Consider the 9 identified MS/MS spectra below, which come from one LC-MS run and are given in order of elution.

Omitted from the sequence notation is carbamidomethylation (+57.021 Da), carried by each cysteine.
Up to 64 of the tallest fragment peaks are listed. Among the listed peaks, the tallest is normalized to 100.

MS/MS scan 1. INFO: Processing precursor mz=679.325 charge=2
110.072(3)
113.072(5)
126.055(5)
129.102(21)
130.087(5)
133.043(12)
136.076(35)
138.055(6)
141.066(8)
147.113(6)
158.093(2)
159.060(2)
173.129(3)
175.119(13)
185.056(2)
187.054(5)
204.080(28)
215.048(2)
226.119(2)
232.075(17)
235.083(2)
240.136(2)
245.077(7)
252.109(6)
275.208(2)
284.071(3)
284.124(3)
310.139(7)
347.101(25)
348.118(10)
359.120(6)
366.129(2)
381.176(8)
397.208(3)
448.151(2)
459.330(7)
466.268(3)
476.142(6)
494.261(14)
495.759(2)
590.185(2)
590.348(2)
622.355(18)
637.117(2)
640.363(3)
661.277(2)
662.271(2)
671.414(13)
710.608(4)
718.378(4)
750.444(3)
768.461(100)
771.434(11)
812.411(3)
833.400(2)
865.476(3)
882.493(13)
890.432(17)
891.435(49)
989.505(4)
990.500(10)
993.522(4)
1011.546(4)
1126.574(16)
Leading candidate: CADENPPDALKK
ID confidence: almost certain
Matched intensity: 60%; Organism: Apis mellifera
Fragment ions: 147.11 y(1) +K; 275.21 y(2) +K; 459.33 y(4) +AL; 671.41 y(6) +PD; 768.46 y(7) +P; 882.49 y(8) +N; 1011.55 y(9) +E; 1126.57 y(10) +D; 232.08 b(2) +CA; 347.10 b(3) +D; 476.14 b(4) +E; 590.19 b(5) +N; 129.10 y(1)-H2O; 130.09 y(1)-NH3; 750.44 y(7)-H2O; 865.48 y(8)-NH3; 993.52 y(9)-H2O; 133.04 a(1); 204.08 a(2); 448.15 a(4); 245.08 internal-DE; 284.12 internal-PDA; 310.14 internal-PPD; 359.12 internal-DEN; 381.18 internal-PPDA; 397.21 internal-PDAL; 494.26 internal-PPDAL; 622.36 internal-PPDALK

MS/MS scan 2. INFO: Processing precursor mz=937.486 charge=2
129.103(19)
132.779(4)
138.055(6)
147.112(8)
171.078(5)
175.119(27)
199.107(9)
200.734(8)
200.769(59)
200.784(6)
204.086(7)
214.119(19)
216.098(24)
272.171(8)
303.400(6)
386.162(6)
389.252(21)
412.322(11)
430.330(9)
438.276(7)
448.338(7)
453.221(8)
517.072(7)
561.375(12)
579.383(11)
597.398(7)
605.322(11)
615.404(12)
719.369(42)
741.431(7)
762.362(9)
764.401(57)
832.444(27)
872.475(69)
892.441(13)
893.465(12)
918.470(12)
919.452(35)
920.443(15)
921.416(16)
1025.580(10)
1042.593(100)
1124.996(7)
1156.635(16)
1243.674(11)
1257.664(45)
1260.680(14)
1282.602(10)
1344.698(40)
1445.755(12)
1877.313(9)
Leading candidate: VNTNTSTNPIINSENKK
ID confidence: almost certain
Matched intensity: 40%; Organism: Apis mellifera
Fragment ions: 147.11 y(1) +K; 389.25 y(3) +NK; 605.32 y(5) +SE; 719.37 y(6) +N; 832.44 y(7) +I; 1042.59 y(9) +PI; 1156.64 y(10) +N; 1257.66 y(11) +T; 1344.70 y(12) +S; 1445.76 y(13) +T; 214.12 b(2) +VN; 129.10 y(1)-H2O; 1025.58 y(9)-NH3

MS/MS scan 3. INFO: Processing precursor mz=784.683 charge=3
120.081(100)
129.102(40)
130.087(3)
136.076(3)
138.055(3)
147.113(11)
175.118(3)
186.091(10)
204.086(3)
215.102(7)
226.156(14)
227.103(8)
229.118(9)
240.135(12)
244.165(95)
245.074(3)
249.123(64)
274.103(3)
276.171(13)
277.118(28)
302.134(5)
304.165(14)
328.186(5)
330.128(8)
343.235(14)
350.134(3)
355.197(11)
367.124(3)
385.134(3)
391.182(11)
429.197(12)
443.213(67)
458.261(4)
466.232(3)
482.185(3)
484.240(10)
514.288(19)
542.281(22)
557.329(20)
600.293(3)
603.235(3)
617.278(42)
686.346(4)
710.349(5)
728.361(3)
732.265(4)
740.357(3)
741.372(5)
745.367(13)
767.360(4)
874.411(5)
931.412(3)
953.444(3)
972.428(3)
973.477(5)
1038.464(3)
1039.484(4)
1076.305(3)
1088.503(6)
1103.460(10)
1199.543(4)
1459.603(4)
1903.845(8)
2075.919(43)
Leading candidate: FEGDTEAEEKQDVEKPEKED
ID confidence: highly likely
Matched intensity: 50%; Organism: Apis mellifera
Fragment ions: 391.18 y(3) +KED; 617.28 y(5) +PE; 745.37 y(6) +K; 874.41 y(7) +E; 973.48 y(8) +V; 1088.50 y(9) +D; 1903.85 y(16); 2075.92 y(18) +GD; 1038.46 y(18)^2; 277.12 b(2) +FE; 245.07 y(2)-H2O; 429.20 y(7)-NH3^2; 1199.54 y(10)-NH3; 728.36 y(12)-H2O^2; 972.43 b(17)-H2O^2; 249.12 a(2); 215.10 internal-DV; 226.16 internal-KP; 227.10 internal-PE; 229.12 internal-VE; 274.10 internal-GDT; 302.13 internal-TEA; 330.13 internal-EAE; 355.20 internal-EKP; 484.24 internal-EKPE; 120.08 F immonium

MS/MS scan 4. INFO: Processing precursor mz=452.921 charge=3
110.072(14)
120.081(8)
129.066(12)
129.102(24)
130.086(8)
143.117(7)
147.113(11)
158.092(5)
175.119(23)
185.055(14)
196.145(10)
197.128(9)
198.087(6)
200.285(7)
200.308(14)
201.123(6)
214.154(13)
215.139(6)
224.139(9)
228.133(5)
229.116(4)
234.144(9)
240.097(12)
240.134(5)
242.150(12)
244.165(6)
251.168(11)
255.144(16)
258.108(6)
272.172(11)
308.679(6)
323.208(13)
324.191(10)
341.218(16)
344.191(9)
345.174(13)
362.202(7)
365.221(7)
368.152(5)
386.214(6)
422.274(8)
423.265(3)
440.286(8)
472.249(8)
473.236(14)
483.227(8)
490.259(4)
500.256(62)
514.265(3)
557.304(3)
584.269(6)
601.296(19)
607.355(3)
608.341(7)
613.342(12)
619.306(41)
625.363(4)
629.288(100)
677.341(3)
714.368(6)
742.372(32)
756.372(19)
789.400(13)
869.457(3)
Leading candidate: QIVVQGLEQQSK
ID confidence: almost certain
Matched intensity: 48%; Organism: Apis mellifera
Fragment ions: 147.11 y(1) +K; 234.14 y(2) +S; 362.20 y(3) +Q; 490.26 y(4) +Q; 619.31 y(5) +E; 789.40 y(7) +GL; 242.15 b(2) +QI; 341.22 b(3) +V; 440.29 b(4) +V; 625.36 b(6) +QG; 129.10 y(1)-H2O; 130.09 y(1)-NH3; 344.19 y(3)-H2O; 345.17 y(3)-NH3; 472.25 y(4)-H2O; 473.24 y(4)-NH3; 601.30 y(5)-H2O; 714.37 y(6)-H2O; 500.26 y(9)-NH3^2; 224.14 b(2)-H2O; 323.21 b(3)-H2O; 324.19 b(3)-NH3; 422.27 b(4)-H2O; 423.27 b(4)-NH3; 607.36 b(6)-H2O; 608.34 b(6)-NH3; 214.15 a(2); 228.13 internal-VQ; 240.10 internal-EQ-H2O; 258.11 internal-EQ
Another precursor seems to contribute: IRDEDLINNPR, 3+, precursor 452.24. Ions: 175.12 y(1); 272.17 y(2); 386.21 y(3); 514.27 b(4); 613.34 y(5); 629.29 b(5); 742.37 b(6)

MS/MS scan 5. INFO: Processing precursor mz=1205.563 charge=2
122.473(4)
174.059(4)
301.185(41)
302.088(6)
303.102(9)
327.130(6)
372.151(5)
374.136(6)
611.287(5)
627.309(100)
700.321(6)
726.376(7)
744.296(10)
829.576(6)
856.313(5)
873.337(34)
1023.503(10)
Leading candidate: [Acetyl]-MEAQNQEIVASGSPAEVPNDPGK
ID confidence: highly likely
Matched intensity: 90%; Organism: Apis mellifera
Fragment ions: 301.19 y(3) +PGK; 627.31 y(6) +PND; 726.38 y(7) +V; 1023.50 y(10) +PAE; 174.06 b(1) +[Acetyl]-M; 303.10 b(2) +E; 374.14 b(3) +A; 744.30 b(6) +QNQ; 873.34 b(7) +E; 856.31 b(7)-NH3; 327.13 internal-PND; 372.15 internal-NQE

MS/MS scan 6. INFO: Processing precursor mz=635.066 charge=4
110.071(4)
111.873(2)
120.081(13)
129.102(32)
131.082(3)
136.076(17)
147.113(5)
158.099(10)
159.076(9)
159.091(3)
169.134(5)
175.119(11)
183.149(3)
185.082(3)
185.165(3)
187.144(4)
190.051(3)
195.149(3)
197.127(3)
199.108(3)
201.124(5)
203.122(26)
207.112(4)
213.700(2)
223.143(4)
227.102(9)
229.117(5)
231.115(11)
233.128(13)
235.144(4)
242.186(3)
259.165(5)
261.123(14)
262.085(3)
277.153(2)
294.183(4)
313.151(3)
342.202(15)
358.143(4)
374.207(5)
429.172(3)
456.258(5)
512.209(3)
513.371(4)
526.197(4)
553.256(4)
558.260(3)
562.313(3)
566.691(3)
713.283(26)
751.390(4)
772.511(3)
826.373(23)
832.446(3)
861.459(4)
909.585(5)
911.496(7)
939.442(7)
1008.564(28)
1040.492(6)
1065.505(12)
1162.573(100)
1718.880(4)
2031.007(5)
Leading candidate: MVTPEMANPYLKPPSMSTSQSLK
ID confidence: highly likely
Matched intensity: 41%; Organism: Apis mellifera
Fragment ions: 147.11 y(1) +K; 562.31 y(5); 1065.51 y(10); 1162.57 y(11) +P; 832.45 y(15)^2; 231.12 b(2) +MV; 558.26 b(5) +TPE; 129.10 y(1)-H2O; 242.19 y(2)-H2O; 203.12 a(2); 358.14 internal-PEM; 374.21 internal-PYL; 136.08 Y immonium

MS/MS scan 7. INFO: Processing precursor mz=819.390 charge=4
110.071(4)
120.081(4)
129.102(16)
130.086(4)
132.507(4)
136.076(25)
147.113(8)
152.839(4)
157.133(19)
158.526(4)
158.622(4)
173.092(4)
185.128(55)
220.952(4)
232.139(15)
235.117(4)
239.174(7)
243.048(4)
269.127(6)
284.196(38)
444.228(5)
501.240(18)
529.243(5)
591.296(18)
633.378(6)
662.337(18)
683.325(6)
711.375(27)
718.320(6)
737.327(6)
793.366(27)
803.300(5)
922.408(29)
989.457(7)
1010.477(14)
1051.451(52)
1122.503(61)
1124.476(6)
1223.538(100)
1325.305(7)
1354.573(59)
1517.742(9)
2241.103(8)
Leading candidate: GPGGPYPGPPGSYAPGNYAPHYSGPPAPLGPDGR
ID confidence: highly likely
Matched intensity: 18%; Organism: Apis mellifera
Fragment ions: 232.14 y(2) +GR; 444.23 y(4) +PD; 501.24 y(5) +G; 711.38 y(7) +PL; 1517.74 y(15); 1010.48 y(20)^2; 269.13 b(4); 529.24 b(6) +PY; 683.33 b(8) +PG; 110.07 H immonium; 136.08 Y immonium

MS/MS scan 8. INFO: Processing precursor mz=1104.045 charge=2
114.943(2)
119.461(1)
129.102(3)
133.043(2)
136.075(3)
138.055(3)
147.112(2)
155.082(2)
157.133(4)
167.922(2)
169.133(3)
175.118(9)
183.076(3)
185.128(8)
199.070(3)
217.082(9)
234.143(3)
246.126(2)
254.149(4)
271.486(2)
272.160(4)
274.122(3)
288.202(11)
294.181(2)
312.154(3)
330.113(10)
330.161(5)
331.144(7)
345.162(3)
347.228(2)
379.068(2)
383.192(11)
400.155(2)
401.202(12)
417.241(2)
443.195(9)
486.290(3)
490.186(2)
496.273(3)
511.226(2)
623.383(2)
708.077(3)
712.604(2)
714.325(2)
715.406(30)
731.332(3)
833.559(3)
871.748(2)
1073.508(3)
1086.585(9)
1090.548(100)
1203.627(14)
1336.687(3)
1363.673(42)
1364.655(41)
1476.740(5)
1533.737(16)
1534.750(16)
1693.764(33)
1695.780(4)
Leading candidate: ALSEICGICLPYDNLAEIR
ID confidence: almost certain
Matched intensity: 59%; Organism: Apis mellifera
Fragment ions: 175.12 y(1) +R; 288.20 y(2) +I; 417.24 y(3) +E; 715.41 y(6) +NLA; 1090.55 y(9) +PYD; 1203.63 y(10) +L; 1363.67 y(11) +C; 1476.74 y(12) +I; 185.13 b(2) +AL; 272.16 b(3) +S; 401.20 b(4) +E; 731.33 b(7) +ICG; 1073.51 y(9)-NH3; 254.15 b(3)-H2O; 383.19 b(4)-H2O; 496.27 b(5)-H2O; 157.13 a(2); 199.07 internal-SE-H2O; 217.08 internal-SE; 246.13 internal-IC-CO; 274.12 internal-IC; 331.14 internal-ICG; 133.04 C(cam) immonium; 136.08 Y immonium

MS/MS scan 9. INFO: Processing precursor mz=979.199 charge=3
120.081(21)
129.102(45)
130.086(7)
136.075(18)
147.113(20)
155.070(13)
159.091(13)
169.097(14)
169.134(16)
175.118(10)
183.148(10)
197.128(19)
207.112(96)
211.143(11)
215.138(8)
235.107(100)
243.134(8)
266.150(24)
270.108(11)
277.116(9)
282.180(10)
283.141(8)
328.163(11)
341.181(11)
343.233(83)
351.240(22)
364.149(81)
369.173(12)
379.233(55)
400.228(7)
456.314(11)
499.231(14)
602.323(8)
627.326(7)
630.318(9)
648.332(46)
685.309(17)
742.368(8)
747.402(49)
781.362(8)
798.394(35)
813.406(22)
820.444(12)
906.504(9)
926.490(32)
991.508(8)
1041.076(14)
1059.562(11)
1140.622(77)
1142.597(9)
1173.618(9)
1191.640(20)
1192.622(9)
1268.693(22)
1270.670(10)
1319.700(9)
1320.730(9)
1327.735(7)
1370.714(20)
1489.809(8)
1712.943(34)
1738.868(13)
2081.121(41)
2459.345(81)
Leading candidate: SFELPPALPGDVPFTVKPGMNVWIPVK
ID confidence: highly likely
Matched intensity: 67%; Organism: Apis mellifera
Fragment ions: 147.11 y(1) +K; 343.23 y(3) +PV; 456.31 y(4) +I; 1140.62 y(10); 1712.94 y(15); 906.50 y(16)^2 +V; 2081.12 y(19) +PGD; 1041.08 y(19)^2; 2459.35 y(23); 235.11 b(2) +SF; 364.15 b(3) +E; 742.37 b(7); 129.10 y(1)-H2O; 130.09 y(1)-NH3; 991.51 b(10)-H2O; 207.11 a(2); 169.10 internal-PA; 169.13 internal-VP-CO; 183.15 internal-LP-CO; 197.13 internal-VP; 211.14 internal-LP; 215.14 internal-EL-CO; 243.13 internal-EL; 266.15 internal-PPA; 270.11 internal-PGD; 277.12 internal-FE; 282.18 internal-PAL; 369.17 internal-PGDV; 379.23 internal-LPPA; 499.23 internal-PGMNV; 685.31 internal-PGMNVW; 120.08 F immonium; 159.09 W immonium

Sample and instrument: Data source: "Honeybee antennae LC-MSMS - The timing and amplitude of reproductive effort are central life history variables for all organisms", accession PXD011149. The sample originates from Apis mellifera. Protease for the digest: trypsin. Mass spectrometer: Q Exactive.